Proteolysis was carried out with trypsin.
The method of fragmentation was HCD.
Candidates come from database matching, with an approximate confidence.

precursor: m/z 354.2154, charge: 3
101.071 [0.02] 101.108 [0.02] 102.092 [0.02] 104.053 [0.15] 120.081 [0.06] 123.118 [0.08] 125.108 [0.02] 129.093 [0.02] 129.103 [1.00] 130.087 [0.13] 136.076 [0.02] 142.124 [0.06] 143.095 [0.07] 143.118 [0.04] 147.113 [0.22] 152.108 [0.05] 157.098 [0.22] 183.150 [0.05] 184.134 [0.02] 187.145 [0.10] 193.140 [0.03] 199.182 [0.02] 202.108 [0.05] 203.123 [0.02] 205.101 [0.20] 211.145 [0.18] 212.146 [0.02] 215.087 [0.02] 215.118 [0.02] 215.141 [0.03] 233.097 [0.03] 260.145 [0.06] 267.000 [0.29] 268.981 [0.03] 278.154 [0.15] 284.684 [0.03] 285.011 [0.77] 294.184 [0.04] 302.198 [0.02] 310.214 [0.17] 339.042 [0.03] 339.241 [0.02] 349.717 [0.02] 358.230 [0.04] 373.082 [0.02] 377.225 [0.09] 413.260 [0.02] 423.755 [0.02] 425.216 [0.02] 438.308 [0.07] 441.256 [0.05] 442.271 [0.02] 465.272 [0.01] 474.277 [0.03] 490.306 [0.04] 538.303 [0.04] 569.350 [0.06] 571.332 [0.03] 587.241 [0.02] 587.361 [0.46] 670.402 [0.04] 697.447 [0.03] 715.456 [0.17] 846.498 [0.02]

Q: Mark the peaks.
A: 147.113 [y1+ +K]; 278.154 [y2+ +M]; 377.225 [y3+ +V]; 490.306 [y4+ +L]; 587.361 [y5+ +P]; 294.184 [y5++]; 715.456 [y6+ +K]; 358.230 [y6++]; 846.498 [y7+ +M]; 423.755 [y7++]; 215.141 [b2+ +LT]; 474.277 [b4+ +MK]; 571.332 [b5+ +P]; 129.103 [y1-H2O+]; 130.087 [y1-NH3+]; 260.145 [y2-H2O+]; 349.717 [y6-NH3++]; 465.272 [y8-H2O++]; 187.145 [a2+]; 310.214 [internal PLV]; 339.241 [internal KPL]; 438.308 [internal KPLV]; 441.256 [internal PLVM]; 101.108 [Imm-K]; 104.053 [Imm-M]

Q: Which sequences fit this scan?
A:
- LTMKPLVMK (0.99)

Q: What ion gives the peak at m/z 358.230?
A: Ion y6++ is the peak at m/z 358.230: the last 6 residues (KPLVMK), charge 2+.

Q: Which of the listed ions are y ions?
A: y1, y2, y3, y4, y5, y6 and y7.